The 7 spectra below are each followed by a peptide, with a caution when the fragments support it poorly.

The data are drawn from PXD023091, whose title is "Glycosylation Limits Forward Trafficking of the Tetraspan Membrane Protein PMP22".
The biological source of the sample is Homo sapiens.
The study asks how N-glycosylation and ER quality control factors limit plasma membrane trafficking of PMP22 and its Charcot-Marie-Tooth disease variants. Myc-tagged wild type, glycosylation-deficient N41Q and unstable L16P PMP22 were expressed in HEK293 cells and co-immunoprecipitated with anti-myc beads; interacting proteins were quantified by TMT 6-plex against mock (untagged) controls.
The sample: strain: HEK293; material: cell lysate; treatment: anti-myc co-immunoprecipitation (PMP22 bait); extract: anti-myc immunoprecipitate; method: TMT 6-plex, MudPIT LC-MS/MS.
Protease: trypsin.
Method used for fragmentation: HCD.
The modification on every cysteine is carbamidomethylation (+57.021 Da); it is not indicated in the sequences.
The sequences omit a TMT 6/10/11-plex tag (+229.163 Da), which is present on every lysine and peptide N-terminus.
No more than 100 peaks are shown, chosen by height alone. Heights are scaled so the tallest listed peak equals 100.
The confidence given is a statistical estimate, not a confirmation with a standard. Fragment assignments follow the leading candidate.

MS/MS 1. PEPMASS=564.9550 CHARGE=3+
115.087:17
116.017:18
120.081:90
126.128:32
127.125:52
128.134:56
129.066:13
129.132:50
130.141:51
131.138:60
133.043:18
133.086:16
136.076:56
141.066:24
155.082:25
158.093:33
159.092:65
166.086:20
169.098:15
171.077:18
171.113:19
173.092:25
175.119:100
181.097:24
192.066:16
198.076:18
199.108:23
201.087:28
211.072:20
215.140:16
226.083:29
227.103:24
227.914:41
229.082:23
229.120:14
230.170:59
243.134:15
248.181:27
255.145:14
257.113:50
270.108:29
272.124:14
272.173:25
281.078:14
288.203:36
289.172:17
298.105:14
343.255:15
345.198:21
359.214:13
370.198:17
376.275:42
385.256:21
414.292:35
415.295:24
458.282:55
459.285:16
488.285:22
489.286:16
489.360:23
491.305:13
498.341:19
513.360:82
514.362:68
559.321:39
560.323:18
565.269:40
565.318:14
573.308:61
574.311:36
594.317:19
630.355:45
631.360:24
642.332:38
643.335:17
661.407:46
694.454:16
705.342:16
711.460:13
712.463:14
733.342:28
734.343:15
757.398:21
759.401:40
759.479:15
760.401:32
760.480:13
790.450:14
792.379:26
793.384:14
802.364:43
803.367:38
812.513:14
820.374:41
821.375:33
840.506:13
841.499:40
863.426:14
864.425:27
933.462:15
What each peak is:
reporter: 126.128
reporter: 127.125
reporter: 128.134
reporter: 129.132
reporter: 130.141
reporter: 131.138
imm. C(cam): 133.043
y1-NH3: 158.093
y1: 175.119
whole tag: 230.170
int EAA: 272.124
y2: 288.203
b1: 345.198
b2: 458.282
b2 M+1: 459.285
y4: 488.285
y5: 559.321
y5 M+1: 560.323
b3: 573.308
b3 M+1: 574.311
y6: 630.355
y6 M+1: 631.360
a4: 705.342
b4: 733.342
b4 M+1: 734.343
y7: 759.401
y7 M+1: 760.401
a5: 792.379
a5 M+1: 793.384
b5-H2O: 802.364
b5-H2O M+1: 803.367
b5: 820.374
b5 M+1: 821.375
b6: 933.462
Top candidate: DLDCSLEAAAELR isolated at M+1
Assignment confidence: firm
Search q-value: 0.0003 | Source protein: snRNA-activating protein complex subunit 3 (SNAPC3, Q92966) | Species: Homo sapiens

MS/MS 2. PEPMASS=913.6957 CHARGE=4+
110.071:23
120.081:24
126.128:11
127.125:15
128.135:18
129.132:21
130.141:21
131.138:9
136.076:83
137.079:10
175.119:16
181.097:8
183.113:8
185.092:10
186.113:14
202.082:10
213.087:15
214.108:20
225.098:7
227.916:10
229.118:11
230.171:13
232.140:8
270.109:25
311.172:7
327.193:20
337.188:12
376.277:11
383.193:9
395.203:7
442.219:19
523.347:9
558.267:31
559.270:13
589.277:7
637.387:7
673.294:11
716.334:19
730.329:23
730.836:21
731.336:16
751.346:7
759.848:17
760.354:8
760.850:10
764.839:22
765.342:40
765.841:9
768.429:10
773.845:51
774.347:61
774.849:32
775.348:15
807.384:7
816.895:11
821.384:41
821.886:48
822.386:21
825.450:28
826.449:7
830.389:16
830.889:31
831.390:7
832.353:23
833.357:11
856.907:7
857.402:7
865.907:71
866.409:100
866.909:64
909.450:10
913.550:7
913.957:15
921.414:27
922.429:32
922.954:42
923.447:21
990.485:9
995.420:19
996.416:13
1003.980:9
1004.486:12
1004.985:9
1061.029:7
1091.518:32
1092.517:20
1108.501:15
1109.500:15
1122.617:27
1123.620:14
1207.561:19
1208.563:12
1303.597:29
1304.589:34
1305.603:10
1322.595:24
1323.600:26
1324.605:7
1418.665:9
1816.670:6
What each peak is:
imm. H: 110.071
imm. F: 120.081
reporter: 126.128
reporter: 127.125
reporter: 128.135
reporter: 129.132
reporter: 130.141
reporter: 131.138
imm. Y: 136.076
imm. Y M+1: 137.079
y1: 175.119
int PD-CO: 185.092
int PD: 213.087
int HS: 225.098
whole tag: 230.171
y2: 232.140
int PDG: 270.109
int PDGL: 383.193
y3: 395.203
y4: 558.267
y4 M+1: 559.270
y5: 673.294
b10 2+: 730.329
b10 2+ M+1: 730.836
b10 2+ M+2: 731.336
b11-H2O 2+: 764.839
b11-H2O 2+ M+1: 765.342
b11-H2O 2+ M+2: 765.841
b11 2+: 773.845
y6: 774.347
y6 M+1: 775.348
b12-H2O 2+: 821.384
b12-H2O 2+ M+1: 821.886
b12-H2O 2+ M+2: 822.386
b12 2+: 830.389
b12 2+ M+1: 830.889
b12 2+ M+2: 831.390
b5: 832.353
b5 M+1: 833.357
b13-H2O 2+: 856.907
b13-H2O 2+ M+1: 857.402
b13 2+: 865.907
b13 2+ M+1: 866.409
b13 2+ M+2: 866.909
y7: 921.414
b6: 995.420
b6 M+1: 996.416
b15 2+: 1003.980
b15 2+ M+1: 1004.486
b15 2+ M+2: 1004.985
y9: 1091.518
y9 M+1: 1092.517
b7: 1108.501
b7 M+1: 1109.500
b8: 1207.561
b8 M+1: 1208.563
y11: 1303.597
b9-H2O: 1304.589
b9-H2O M+1: 1305.603
b9: 1322.595
b9 M+1: 1323.600
b9 M+2: 1324.605
Top candidate: DEDQDYIVDHSIAIYLLNPDGLFTDYYGR isolated at M+2
Assignment confidence: firm
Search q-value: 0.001 | Source protein: Protein SCO2 homolog, mitochondrial (SCO2, O43819) | Species: Homo sapiens

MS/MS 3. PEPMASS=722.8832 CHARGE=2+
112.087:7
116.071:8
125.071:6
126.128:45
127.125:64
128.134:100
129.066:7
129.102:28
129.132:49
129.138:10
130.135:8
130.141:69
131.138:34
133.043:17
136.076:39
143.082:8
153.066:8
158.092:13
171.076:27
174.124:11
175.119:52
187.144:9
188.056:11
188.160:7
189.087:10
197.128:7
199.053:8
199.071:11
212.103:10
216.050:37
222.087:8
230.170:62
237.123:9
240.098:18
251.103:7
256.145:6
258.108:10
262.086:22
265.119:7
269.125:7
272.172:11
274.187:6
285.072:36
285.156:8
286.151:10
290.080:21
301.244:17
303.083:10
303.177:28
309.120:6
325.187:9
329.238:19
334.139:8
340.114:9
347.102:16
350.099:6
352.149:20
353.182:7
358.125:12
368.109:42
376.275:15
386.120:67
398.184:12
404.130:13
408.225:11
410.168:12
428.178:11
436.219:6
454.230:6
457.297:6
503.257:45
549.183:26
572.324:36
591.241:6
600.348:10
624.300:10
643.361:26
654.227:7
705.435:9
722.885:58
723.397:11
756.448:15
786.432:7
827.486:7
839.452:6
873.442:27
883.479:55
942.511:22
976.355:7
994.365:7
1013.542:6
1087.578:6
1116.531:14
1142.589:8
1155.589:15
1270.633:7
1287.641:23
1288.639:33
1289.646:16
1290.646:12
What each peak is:
imm. R-NH3: 112.087
reporter: 126.128
reporter: 127.125
reporter: 128.134
reporter: 129.132
reporter: 129.138
reporter: 130.135
reporter: 130.141
reporter: 131.138
y1-NH3: 158.092
y1: 175.119
whole tag: 230.170
int ADA: 258.108
y2-NH3: 286.151
a1: 301.244
y2: 303.177
b1: 329.238
b2: 457.297
y4: 503.257
b3: 572.324
b4: 643.361
precursor 2+: 722.885
b5: 756.448
b6: 827.486
y8: 873.442
b7: 942.511
b8: 1013.542
y10: 1116.531
b9: 1142.589
Top candidate: VQDAIADAEQR
Assignment confidence: firm
Precursor error: -0.1 ppm | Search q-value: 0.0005 | Source protein: Keratin, type II cytoskeletal 2 epidermal (KRT2, P35908) | Species: Homo sapiens | Cleavage: one end was not made by the enzyme

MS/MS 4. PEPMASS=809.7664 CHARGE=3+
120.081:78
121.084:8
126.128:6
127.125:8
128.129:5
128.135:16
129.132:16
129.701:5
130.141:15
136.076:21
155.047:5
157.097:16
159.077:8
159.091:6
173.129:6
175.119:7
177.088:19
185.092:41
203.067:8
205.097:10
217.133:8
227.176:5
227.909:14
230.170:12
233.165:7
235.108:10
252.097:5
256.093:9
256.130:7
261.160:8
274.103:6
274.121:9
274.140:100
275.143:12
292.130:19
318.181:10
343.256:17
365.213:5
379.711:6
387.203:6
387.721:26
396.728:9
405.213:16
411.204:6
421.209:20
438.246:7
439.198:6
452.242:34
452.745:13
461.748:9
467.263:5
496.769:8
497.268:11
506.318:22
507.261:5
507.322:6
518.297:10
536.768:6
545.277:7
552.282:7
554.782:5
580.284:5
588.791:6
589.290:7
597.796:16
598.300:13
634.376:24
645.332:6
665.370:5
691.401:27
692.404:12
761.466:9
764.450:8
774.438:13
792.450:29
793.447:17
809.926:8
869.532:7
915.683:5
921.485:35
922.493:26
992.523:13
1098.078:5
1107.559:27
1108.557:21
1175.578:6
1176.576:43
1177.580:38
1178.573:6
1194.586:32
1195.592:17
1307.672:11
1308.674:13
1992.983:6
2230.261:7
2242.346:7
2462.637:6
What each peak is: none made
Top candidate: unknown

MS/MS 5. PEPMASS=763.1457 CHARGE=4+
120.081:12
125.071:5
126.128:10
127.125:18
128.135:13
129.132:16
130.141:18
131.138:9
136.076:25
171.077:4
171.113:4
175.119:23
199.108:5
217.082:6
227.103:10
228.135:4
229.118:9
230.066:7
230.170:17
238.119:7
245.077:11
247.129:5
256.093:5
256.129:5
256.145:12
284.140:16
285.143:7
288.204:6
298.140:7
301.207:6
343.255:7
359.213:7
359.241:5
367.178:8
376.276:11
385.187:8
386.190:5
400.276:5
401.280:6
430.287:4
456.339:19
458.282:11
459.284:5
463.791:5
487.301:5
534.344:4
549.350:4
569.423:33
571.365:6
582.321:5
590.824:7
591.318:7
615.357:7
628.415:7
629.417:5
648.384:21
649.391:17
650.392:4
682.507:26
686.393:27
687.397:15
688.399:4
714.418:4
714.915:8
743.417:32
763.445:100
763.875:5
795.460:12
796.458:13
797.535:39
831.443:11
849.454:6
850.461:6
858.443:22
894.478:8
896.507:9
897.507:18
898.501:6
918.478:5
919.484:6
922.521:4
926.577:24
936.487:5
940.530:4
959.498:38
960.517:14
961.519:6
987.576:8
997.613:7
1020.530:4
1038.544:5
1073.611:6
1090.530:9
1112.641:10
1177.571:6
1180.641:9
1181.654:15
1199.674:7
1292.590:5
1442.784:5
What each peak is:
reporter: 126.128
reporter: 127.125
reporter: 128.135
reporter: 129.132
reporter: 130.141
reporter: 131.138
imm. Y: 136.076
y1: 175.119
whole tag: 230.170
int GTP-H2O: 238.119
int GTP: 256.129
y2: 288.204
int PEA: 298.140
b1: 359.213
a2: 430.287
b2: 458.282
b2 M+1: 459.284
b3: 571.365
y5: 628.415
y5 M+1: 629.417
b4: 686.393
b4 M+1: 687.397
b4 M+2: 688.399
b5-H2O: 831.443
b5: 849.454
b5 M+1: 850.461
b6-H2O: 918.478
b6-H2O M+1: 919.484
b6: 936.487
Top candidate: EVLDYSTPTTNGTPEAALSEDINLIR isolated at M+1
Assignment confidence: good
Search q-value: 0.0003 | Source protein: Signal recognition particle receptor subunit alpha (SRPRA, P08240) | Species: Homo sapiens

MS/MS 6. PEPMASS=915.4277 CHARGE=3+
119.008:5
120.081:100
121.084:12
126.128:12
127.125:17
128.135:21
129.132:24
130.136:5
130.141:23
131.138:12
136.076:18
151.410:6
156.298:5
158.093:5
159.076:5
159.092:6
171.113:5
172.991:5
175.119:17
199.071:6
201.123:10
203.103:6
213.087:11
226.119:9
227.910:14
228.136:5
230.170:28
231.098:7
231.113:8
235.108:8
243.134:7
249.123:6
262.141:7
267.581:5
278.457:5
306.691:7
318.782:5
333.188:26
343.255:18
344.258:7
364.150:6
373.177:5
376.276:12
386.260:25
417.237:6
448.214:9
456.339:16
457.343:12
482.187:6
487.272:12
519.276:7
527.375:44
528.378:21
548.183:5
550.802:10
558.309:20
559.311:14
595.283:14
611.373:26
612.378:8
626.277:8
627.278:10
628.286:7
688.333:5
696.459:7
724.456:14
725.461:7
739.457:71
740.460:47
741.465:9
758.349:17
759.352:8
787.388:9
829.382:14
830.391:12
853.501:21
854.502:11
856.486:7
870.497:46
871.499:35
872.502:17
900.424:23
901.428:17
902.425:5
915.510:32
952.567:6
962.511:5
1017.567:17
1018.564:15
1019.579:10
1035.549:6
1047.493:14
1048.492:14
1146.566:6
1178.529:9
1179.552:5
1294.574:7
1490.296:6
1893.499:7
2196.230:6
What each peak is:
imm. F: 120.081
imm. F M+1: 121.084
reporter: 126.128
reporter: 127.125
reporter: 128.135
reporter: 129.132
reporter: 130.136
reporter: 130.141
reporter: 131.138
imm. Y: 136.076
y1-NH3: 158.093
int SA: 159.076
y1: 175.119
int TE-CO: 203.103
int PD: 213.087
whole tag: 230.170
int TE: 231.098
int FT-H2O: 231.113
int AY: 235.108
int FT: 249.123
y3: 333.188
b1: 343.255
b1 M+1: 344.258
y4: 448.214
b2: 456.339
b3: 527.375
b3 M+1: 528.378
y5: 595.283
b5: 739.457
b5 M+1: 740.460
b5 M+2: 741.465
y6: 758.349
y6 M+1: 759.352
y7: 829.382
y7 M+1: 830.391
b6: 870.497
b6 M+1: 871.499
b6 M+2: 872.502
y8: 900.424
y8 M+1: 901.428
y8 M+2: 902.425
b7: 1017.567
b7 M+1: 1018.564
y9: 1047.493
y9 M+1: 1048.492
y10: 1178.529
Top candidate: LLAPDMFTESDDMFAAYFDSAR isolated at M+2
Assignment confidence: firm
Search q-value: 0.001 | Source protein: Serine/threonine-protein kinase PRP4 homolog (PRP4K, Q13523) | Species: Homo sapiens

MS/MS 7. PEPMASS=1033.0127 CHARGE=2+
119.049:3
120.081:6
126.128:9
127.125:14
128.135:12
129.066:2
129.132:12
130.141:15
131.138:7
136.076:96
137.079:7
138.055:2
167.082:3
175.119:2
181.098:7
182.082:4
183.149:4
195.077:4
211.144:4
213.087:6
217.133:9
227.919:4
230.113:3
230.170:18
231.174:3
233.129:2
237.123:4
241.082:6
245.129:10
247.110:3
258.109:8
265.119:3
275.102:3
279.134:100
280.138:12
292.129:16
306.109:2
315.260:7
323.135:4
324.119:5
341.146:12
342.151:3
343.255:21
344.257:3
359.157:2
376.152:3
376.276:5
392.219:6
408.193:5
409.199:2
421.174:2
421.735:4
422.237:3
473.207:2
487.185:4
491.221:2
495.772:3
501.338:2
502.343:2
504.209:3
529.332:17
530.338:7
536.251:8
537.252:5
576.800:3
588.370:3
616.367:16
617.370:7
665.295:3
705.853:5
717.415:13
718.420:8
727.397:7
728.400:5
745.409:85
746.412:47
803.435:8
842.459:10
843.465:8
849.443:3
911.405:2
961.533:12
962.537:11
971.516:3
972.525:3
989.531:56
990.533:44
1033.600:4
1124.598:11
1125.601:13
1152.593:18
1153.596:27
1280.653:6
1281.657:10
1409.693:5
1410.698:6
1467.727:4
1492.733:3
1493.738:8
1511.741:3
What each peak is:
imm. F: 120.081
reporter: 126.128
reporter: 127.125
reporter: 128.135
reporter: 129.132
reporter: 130.141
reporter: 131.138
imm. Y: 136.076
imm. Y M+1: 137.079
y1: 182.082
int LP-CO: 183.149
int LP: 211.144
int PF-CO: 217.133
int QE-CO: 230.113
whole tag: 230.170
whole tag M+1: 231.174
int TY-CO: 237.123
int PF: 245.129
int TY-H2O: 247.110
int QE: 258.109
int TY: 265.119
y2: 279.134
y2 M+1: 280.138
int YQ: 292.129
a1: 315.260
int QET-H2O: 341.146
int QET-H2O M+1: 342.151
b1: 343.255
b1 M+1: 344.257
int QET: 359.157
y3: 392.219
int PFY: 408.193
int PFY M+1: 409.199
int YQE: 421.174
a2: 501.338
b2: 529.332
b2 M+1: 530.338
int PFYQ: 536.251
int PFYQ M+1: 537.252
a3: 588.370
b3: 616.367
b3 M+1: 617.370
int PFYQE: 665.295
a4: 717.415
a4 M+1: 718.420
b4-H2O: 727.397
b4-H2O M+1: 728.400
b4: 745.409
b4 M+1: 746.412
b5: 842.459
b5 M+1: 843.465
a6: 961.533
a6 M+1: 962.537
b6-H2O: 971.516
b6: 989.531
b6 M+1: 990.533
a7: 1124.598
a7 M+1: 1125.601
b7: 1152.593
b8: 1280.653
b9: 1409.693
b9 M+1: 1410.698
b10-H2O: 1492.733
Top candidate: IWSEPFYQETYLPY
Assignment confidence: firm
Precursor error: +1.2 ppm | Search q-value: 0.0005 | Source protein: DNA-dependent protein kinase catalytic subunit (PRKDC, P78527) | Species: Homo sapiens | Cleavage: one end was not made by the enzyme